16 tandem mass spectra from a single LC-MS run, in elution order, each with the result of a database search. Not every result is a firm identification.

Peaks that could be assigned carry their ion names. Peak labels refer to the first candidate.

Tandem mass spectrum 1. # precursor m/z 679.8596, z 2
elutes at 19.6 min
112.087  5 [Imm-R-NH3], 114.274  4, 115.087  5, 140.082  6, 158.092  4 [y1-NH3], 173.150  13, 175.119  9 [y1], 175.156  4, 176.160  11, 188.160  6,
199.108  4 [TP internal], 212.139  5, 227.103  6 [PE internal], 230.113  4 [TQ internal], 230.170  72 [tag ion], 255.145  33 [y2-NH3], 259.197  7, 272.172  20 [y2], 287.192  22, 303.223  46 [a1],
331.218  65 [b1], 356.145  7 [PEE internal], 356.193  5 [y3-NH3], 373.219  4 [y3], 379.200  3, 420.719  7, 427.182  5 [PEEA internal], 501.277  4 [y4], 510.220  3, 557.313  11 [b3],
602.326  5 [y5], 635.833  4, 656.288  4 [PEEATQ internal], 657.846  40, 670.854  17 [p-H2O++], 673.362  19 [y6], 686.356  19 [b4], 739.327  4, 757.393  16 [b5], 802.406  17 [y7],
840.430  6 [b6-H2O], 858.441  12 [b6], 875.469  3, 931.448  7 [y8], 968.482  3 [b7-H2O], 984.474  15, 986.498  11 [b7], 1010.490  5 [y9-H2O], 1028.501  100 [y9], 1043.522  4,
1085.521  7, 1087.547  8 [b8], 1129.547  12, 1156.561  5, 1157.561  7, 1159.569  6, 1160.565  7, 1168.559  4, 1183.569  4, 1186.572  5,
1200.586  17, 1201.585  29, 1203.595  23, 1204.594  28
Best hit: [+229.1629]-TPEEATQTPR
Posterior probability: 0.99
Molecular formula: C54[13C]4H96N15[15N]O21 | Calculated mass: 1357.7040 Da | Error: +0.4 ppm | Observed mass: 1357.705 Da

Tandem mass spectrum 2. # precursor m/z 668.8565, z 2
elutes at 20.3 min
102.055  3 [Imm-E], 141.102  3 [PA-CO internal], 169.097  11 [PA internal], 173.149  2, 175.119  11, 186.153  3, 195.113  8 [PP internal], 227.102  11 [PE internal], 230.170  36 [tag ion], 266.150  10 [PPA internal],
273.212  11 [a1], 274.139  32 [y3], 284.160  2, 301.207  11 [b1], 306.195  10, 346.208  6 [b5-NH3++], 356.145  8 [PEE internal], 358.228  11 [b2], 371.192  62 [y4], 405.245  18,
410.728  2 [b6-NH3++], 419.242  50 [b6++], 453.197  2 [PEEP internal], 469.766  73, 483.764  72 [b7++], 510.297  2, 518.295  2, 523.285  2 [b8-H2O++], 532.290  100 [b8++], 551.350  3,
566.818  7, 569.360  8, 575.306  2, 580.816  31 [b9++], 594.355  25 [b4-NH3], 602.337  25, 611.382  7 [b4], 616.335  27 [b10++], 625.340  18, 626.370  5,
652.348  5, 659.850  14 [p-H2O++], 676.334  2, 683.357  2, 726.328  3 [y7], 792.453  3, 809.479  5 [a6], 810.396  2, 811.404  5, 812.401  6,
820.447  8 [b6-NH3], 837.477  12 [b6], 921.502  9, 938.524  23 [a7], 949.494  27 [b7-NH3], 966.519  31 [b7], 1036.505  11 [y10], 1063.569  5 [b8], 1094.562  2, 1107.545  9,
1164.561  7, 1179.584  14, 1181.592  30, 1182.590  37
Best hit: [+229.1629]-AGPRPEEPPAS
Posterior probability: 0.99
Molecular formula: C55[13C]4H94N15[15N]O19 | Calculated mass: 1335.6986 Da | Error: -0.1 ppm | Observed mass: 1335.698 Da

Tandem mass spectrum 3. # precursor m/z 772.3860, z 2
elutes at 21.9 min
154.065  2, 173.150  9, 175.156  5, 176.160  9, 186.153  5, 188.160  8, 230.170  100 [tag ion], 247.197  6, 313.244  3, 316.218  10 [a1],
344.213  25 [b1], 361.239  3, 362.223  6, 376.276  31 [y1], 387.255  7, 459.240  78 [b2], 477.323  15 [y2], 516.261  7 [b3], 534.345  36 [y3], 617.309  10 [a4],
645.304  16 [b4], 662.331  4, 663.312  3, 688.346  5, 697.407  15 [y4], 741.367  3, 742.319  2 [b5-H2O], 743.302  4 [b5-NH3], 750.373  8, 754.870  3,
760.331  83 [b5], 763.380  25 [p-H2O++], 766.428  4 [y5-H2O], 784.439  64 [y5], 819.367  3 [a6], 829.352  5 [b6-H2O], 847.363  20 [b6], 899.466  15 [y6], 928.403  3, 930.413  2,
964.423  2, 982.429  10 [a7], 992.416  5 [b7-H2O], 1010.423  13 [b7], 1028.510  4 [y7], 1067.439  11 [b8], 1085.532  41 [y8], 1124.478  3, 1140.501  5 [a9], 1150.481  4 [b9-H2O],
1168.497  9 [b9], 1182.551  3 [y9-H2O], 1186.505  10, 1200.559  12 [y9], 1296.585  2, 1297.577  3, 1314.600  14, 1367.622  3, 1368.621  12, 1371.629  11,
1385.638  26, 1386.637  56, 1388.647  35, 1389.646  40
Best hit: [+229.1629]-NDGEDSYGTK[+229.1629]
Posterior probability: 0.99
Molecular formula: C59[13C]8H104N14[15N]2O25 | Calculated mass: 1542.7568 Da | Error: +0.4 ppm | Observed mass: 1542.757 Da

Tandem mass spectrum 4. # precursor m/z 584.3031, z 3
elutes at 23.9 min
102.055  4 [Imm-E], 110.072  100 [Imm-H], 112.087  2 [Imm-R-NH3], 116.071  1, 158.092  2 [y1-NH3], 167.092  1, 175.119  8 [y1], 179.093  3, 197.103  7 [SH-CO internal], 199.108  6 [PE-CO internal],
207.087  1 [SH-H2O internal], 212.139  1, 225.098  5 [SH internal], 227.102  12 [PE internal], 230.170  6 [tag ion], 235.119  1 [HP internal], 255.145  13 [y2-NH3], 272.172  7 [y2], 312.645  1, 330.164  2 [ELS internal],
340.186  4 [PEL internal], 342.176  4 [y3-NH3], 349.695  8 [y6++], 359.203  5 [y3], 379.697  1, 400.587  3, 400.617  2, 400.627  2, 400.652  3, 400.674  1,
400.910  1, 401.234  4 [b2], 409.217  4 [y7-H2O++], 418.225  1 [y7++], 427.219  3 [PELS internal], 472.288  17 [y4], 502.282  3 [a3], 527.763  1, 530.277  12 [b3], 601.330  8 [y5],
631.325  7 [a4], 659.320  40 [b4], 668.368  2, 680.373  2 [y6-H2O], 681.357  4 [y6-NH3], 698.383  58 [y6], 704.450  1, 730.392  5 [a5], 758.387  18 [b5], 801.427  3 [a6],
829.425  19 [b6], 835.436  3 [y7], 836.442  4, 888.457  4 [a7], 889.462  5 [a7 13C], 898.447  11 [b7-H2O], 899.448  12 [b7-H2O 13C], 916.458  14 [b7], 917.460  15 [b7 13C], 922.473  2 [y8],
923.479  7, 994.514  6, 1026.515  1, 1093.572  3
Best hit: [+229.1629]-GNEEVASHPELSPR
Posterior probability: 0.99
Molecular formula: C71[13C]4H120N21[15N]O26 | Calculated mass: 1749.8849 Da | Error: +1.5 ppm | Observed mass: 1749.887 Da

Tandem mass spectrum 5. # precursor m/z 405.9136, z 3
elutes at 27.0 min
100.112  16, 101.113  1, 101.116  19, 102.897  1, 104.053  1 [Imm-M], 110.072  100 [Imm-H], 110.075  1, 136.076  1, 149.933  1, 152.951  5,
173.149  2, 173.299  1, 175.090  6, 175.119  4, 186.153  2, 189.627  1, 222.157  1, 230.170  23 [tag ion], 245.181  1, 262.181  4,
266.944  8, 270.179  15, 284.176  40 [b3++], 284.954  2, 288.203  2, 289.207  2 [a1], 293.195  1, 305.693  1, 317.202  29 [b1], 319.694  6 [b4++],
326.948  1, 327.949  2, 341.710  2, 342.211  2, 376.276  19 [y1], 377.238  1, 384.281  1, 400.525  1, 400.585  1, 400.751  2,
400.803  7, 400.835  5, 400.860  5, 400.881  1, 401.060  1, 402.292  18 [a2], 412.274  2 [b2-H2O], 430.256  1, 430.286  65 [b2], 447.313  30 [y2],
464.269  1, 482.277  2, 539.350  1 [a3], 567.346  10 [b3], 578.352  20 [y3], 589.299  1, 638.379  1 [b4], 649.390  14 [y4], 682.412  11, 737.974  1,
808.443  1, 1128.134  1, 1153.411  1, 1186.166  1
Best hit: [+229.1629]-SIHAMAK[+229.1629]
Posterior probability: 0.99
Molecular formula: C48[13C]8H96N12[15N]2O13S | Calculated mass: 1214.7211 Da | Error: -1.8 ppm | Observed mass: 1214.719 Da

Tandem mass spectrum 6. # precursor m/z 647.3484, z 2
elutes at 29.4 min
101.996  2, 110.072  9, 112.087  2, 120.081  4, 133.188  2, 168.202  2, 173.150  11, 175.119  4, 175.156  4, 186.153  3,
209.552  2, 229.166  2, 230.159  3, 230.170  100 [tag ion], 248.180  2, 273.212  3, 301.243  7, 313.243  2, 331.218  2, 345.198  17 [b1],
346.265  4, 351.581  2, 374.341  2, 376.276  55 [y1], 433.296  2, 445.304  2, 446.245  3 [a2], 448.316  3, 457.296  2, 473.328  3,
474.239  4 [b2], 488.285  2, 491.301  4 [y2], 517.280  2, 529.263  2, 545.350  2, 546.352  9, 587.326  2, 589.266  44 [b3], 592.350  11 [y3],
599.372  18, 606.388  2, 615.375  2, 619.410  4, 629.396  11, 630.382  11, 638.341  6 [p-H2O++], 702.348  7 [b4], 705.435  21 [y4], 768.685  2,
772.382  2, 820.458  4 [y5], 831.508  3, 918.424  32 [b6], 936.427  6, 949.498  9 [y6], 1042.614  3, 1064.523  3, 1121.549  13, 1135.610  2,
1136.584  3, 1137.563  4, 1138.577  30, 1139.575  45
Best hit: [+229.1629]-DEDLTDK[+229.1629]
Posterior probability: 0.99
Molecular formula: C49[13C]8H94N10[15N]2O21 | Calculated mass: 1292.6866 Da | Error: -3.3 ppm | Observed mass: 1292.682 Da

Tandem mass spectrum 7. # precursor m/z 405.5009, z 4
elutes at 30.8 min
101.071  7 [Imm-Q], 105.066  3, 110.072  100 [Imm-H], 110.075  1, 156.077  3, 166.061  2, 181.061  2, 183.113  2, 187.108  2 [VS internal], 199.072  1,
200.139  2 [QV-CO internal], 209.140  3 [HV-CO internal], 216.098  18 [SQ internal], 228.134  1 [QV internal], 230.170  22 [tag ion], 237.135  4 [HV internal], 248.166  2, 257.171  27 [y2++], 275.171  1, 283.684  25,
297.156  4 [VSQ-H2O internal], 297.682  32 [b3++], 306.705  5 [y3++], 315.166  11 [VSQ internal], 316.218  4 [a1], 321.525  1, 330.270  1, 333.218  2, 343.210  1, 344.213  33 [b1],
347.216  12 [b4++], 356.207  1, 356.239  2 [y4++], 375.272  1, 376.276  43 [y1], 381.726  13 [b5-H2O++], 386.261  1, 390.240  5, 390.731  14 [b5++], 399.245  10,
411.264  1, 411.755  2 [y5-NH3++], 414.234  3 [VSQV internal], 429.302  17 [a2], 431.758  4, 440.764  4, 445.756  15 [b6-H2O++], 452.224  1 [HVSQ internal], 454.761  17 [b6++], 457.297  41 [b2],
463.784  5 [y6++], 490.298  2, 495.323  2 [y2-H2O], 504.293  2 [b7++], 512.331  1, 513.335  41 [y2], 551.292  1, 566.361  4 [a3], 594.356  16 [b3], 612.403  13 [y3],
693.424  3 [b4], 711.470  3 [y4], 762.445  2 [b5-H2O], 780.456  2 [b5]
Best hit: [+229.1629]-NLHVSQVVHK[+229.1629]
Posterior probability: 0.99
Molecular formula: C67[13C]8H125N19[15N]2O18 | Calculated mass: 1617.9721 Da | Error: +1.5 ppm | Observed mass: 1617.974 Da

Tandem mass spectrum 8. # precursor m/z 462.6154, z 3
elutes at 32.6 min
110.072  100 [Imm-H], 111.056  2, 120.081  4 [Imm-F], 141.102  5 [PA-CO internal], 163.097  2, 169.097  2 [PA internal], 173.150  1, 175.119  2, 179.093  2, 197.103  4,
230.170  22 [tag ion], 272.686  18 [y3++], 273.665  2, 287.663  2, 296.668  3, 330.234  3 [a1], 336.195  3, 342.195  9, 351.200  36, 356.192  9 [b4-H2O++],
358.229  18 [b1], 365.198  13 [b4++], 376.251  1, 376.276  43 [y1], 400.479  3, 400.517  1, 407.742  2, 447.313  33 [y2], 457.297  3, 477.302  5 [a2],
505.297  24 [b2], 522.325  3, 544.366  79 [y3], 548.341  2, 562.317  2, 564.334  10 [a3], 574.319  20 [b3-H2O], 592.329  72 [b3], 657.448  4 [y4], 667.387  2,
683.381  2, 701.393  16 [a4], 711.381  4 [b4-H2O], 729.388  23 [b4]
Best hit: [+229.1629]-QFSHIPAK[+229.1629]
Posterior probability: 0.99
Molecular formula: C59[13C]8H106N14[15N]2O15 | Calculated mass: 1384.8233 Da | Error: +0.8 ppm | Observed mass: 1384.824 Da

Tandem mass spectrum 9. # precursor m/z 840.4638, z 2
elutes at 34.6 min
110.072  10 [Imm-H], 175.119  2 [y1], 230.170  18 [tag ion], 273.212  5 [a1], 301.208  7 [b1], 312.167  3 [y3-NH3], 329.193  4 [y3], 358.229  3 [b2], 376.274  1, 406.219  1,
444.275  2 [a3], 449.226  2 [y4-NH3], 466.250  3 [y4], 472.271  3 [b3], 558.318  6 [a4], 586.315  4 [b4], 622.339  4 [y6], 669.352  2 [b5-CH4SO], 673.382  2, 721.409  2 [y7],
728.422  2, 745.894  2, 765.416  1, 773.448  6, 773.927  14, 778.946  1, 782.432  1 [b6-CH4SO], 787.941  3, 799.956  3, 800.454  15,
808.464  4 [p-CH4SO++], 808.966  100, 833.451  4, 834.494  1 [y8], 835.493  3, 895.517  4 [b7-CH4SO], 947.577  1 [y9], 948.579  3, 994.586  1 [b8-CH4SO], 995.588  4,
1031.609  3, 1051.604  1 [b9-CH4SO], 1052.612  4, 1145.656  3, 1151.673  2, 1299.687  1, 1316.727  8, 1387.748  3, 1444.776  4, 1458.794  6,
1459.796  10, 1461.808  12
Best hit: [+229.1629]-AGNNM[+15.9949]LLVGVHGPR
Posterior probability: 0.99
Molecular formula: C69[13C]4H123N22[15N]O20S | Calculated mass: 1678.9140 Da | Error: -0.6 ppm | Observed mass: 1678.913 Da

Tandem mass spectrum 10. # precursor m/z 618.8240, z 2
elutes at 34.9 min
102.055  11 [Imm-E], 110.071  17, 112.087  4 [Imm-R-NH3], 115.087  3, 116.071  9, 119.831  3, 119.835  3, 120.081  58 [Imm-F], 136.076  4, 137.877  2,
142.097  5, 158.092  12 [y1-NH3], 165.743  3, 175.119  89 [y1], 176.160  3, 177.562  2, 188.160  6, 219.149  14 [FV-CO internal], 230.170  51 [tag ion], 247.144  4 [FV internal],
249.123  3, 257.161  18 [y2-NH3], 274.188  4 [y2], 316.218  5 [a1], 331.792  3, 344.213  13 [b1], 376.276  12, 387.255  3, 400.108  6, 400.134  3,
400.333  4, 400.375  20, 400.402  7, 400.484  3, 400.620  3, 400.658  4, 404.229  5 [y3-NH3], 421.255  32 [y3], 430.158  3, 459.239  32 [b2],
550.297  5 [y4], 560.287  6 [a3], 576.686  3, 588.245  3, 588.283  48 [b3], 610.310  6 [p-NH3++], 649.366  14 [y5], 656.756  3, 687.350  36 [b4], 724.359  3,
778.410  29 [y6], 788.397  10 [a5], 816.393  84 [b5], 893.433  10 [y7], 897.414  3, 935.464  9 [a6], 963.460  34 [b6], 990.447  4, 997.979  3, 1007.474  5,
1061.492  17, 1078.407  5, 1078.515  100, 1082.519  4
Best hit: [+229.1629]-NDEVEFVR
Posterior probability: 0.99
Molecular formula: C51[13C]4H86N13[15N]O18 | Calculated mass: 1235.6349 Da | Error: -1.2 ppm | Observed mass: 1235.633 Da

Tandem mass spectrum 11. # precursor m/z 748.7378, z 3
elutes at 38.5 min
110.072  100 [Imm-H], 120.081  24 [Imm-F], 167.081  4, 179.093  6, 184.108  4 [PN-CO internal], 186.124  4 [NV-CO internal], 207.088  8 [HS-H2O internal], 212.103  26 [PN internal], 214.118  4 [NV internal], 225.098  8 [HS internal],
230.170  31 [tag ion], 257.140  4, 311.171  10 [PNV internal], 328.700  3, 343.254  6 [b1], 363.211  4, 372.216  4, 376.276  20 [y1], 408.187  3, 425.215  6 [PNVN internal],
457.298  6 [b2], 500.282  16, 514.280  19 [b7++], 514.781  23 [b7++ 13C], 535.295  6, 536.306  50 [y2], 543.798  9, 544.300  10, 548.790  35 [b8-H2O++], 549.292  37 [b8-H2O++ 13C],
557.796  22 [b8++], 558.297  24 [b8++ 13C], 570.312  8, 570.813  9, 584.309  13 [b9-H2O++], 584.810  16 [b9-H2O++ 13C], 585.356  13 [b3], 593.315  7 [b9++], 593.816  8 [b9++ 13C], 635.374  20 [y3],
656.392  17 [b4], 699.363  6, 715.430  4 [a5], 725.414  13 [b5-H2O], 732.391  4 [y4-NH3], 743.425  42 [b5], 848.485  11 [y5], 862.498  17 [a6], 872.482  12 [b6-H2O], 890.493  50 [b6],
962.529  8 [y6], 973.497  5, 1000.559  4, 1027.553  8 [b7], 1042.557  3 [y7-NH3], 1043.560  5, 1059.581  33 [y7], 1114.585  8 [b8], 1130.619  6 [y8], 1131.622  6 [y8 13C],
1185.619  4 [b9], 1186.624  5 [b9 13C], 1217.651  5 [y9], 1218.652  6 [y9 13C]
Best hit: [+229.1629]-LNQASFHSAPNVNVC[+57.0215]K[+229.1629]
Posterior probability: 0.99
Molecular formula: C92[13C]8H160N26[15N]2O28S | Calculated mass: 2243.1887 Da | Error: +1.3 ppm | Observed mass: 2243.192 Da

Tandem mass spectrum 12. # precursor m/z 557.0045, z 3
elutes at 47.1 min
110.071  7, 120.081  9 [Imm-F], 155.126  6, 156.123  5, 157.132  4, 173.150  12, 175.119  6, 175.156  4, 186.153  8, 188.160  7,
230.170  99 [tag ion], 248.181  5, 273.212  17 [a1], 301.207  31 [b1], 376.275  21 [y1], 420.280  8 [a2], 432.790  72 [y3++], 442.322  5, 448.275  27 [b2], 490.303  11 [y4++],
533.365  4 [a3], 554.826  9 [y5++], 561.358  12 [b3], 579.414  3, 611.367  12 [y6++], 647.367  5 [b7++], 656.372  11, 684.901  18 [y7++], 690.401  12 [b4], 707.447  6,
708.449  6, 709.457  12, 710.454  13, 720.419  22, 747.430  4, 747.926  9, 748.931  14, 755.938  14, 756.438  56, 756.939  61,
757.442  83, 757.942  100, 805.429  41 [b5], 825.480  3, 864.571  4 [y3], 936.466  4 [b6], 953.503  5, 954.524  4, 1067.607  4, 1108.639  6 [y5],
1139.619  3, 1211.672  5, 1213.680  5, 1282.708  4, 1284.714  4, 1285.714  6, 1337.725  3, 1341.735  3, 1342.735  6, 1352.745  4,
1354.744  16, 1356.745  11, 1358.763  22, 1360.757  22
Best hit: [+229.1629]-AFLEDMK[+229.1629]K[+229.1629]
Posterior probability: 0.99
Molecular formula: C68[13C]12H132N13[15N]3O19S | Calculated mass: 1667.9889 Da | Error: +1.7 ppm | Observed mass: 1667.992 Da

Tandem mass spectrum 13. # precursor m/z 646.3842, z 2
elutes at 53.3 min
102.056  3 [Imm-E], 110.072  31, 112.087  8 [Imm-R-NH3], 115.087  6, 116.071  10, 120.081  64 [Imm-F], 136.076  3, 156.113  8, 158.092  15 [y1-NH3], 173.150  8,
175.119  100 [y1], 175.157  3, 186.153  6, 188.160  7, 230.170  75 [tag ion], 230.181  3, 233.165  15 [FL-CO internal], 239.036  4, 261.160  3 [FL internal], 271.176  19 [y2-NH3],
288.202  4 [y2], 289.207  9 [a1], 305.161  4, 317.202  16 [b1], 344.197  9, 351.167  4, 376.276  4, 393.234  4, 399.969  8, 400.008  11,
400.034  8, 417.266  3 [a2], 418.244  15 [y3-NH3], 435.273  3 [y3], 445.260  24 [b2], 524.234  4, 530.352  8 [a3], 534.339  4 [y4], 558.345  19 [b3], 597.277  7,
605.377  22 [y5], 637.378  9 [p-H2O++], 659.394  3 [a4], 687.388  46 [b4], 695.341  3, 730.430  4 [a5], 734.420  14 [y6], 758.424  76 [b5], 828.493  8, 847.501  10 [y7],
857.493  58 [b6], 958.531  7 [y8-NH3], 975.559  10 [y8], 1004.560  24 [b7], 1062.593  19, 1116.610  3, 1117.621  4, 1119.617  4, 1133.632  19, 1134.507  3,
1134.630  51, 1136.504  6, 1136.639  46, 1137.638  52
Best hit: [+229.1629]-SQLEAVFLR
Posterior probability: 0.99
Molecular formula: C56[13C]4H99N14[15N]O16 | Calculated mass: 1290.7499 Da | Error: +3.1 ppm | Observed mass: 1290.754 Da

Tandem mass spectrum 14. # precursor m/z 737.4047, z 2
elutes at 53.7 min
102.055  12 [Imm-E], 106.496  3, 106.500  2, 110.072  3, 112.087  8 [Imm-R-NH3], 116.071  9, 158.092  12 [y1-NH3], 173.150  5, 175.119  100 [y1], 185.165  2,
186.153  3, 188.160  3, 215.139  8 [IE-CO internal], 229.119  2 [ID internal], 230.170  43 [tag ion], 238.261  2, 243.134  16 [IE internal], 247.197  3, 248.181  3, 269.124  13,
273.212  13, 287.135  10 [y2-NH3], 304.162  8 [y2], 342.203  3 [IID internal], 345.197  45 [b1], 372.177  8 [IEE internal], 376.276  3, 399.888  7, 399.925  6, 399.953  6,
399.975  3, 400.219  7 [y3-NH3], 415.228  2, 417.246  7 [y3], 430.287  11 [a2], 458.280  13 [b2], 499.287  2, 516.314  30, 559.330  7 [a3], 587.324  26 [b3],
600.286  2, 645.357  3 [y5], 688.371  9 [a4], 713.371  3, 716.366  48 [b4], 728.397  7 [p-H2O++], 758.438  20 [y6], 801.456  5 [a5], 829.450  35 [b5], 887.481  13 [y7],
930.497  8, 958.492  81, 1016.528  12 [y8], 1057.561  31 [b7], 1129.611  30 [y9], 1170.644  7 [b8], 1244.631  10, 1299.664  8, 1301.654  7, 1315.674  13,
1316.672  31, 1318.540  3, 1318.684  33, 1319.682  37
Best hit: [+229.1629]-DIEEIIDLER
Posterior probability: 0.60
Runners-up: [+229.1629]-DIEEIIDELR, probability 0.15
Observed mass: 1472.795 Da

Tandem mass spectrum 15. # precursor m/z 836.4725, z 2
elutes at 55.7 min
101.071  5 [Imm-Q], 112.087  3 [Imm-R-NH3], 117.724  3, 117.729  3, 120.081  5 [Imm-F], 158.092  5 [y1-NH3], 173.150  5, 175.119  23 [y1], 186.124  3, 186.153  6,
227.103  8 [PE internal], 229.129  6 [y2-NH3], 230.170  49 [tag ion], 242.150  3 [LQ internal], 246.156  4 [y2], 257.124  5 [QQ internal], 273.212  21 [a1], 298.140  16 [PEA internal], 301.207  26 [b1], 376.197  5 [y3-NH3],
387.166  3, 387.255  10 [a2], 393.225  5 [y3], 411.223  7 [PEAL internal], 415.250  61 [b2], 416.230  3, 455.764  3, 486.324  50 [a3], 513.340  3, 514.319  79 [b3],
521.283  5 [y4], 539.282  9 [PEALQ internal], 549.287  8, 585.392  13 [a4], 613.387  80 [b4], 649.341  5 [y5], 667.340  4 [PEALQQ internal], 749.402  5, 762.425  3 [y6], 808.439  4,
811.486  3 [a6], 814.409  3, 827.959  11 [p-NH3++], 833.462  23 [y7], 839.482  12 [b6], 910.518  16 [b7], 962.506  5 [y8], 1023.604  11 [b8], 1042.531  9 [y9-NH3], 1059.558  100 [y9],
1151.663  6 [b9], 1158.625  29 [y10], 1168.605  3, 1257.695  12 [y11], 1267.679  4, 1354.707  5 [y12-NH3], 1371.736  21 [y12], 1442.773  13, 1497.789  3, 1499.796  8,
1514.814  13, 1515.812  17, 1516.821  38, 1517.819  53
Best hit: [+229.1629]-ANVVPEALQQFAR
Posterior probability: 0.99
Molecular formula: C72[13C]4H123N20[15N]O21 | Calculated mass: 1670.9307 Da | Error: -0.1 ppm | Observed mass: 1670.930 Da

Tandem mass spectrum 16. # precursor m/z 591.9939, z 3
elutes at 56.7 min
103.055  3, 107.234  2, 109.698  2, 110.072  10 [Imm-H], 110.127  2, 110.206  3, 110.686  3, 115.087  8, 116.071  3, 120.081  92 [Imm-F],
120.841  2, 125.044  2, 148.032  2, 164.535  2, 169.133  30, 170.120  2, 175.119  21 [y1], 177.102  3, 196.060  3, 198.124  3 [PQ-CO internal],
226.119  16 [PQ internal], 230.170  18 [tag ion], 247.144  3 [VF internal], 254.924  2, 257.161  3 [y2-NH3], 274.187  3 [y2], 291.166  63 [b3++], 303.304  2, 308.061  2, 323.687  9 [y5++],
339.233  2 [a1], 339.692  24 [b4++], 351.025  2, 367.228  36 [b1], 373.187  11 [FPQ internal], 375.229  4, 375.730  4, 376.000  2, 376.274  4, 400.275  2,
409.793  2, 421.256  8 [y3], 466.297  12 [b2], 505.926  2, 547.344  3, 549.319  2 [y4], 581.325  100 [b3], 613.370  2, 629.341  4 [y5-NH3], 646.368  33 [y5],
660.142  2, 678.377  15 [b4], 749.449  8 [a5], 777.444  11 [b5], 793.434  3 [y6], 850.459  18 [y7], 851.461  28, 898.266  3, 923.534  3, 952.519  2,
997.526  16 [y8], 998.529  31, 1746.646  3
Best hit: [+229.1629]-HVDPVFGFPQFVR
Posterior probability: 0.99
Molecular formula: C83[13C]4H125N20[15N]O19 | Calculated mass: 1772.9565 Da | Error: +1.9 ppm | Observed mass: 1772.960 Da

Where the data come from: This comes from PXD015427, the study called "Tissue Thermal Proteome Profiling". Species of origin: Rattus norvegicus. Digestion enzyme: trypsin. Mass spectrometer Q Exactive, fragmentation HCD.